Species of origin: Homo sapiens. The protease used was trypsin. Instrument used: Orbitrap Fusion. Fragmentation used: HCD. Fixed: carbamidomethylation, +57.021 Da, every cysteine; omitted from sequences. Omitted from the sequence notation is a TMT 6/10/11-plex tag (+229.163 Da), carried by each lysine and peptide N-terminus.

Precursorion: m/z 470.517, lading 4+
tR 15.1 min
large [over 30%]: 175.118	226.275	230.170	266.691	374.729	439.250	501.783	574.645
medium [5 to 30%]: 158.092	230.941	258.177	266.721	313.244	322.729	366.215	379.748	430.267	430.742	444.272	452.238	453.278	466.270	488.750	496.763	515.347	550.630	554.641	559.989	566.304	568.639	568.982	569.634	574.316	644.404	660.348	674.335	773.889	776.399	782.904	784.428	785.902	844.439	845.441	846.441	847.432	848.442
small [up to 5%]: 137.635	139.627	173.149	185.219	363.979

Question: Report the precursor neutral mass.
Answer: Neutral mass: 1878.039 Da; formula: (m/z − 1.00728) × 4.

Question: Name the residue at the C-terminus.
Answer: Arginine (R)

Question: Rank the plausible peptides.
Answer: GKNEN(deam)ESEKR
Conf.: 0.99

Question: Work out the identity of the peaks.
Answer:
- 175.118: y1
- 266.691: y2^2+
- 374.729: y4^2+
- 439.250: y5^2+
- 496.763: y6^2+
- 322.729: b2^2+
- 379.748: b3^2+
- 444.272: b4^2+
- 501.783: b5^2+
- 566.304: b6^2+
- 674.335: b8^2+
- 568.982: b9^3+
- 158.092: y1-NH3
- 515.347: y2-NH3
- 258.177: y2-NH3^2+
- 366.215: y4-NH3^2+
- 230.170: whole tag

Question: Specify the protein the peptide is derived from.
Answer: Eukaryotic translation initiation factor 1A, Y-chromosomal (EIF1AY, O14602), residues 15 to 24; the same sequence is also encoded elsewhere (other genes: 1).

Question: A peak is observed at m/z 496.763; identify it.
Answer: m/z 496.763 = y6^2+; the last 6 residues (NESEKR), charge 2+.

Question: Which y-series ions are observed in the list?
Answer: y1, y2, y4, y5 and y6.

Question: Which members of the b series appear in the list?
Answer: b2, b3, b4, b5, b6, b8 and b9.